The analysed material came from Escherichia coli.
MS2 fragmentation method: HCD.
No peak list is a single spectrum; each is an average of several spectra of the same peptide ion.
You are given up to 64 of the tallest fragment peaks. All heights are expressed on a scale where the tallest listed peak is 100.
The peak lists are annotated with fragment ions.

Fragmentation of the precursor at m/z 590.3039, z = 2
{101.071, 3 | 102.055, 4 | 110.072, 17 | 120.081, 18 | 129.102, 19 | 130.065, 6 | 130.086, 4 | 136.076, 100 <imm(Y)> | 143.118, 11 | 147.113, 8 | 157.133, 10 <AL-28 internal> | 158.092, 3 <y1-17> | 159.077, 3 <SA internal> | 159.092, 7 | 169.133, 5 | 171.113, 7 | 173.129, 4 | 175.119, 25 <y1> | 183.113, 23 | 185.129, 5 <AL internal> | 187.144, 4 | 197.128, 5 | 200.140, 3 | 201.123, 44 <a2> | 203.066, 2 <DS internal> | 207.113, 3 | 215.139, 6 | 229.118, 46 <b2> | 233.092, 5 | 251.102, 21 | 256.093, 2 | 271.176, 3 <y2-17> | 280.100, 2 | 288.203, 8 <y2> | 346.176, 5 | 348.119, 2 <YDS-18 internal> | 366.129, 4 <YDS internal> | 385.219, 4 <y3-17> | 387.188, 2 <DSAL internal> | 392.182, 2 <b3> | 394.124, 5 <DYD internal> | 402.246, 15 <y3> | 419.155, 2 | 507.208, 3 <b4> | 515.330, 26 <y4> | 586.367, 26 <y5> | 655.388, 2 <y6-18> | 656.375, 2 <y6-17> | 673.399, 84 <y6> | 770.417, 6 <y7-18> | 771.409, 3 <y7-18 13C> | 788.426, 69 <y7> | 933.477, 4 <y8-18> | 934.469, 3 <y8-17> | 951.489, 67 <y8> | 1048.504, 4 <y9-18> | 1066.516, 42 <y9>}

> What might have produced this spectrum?
- LDYDSALNIR | 0.99

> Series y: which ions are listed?
y1, y2, y3, y4, y5, y6, y7, y8 and y9.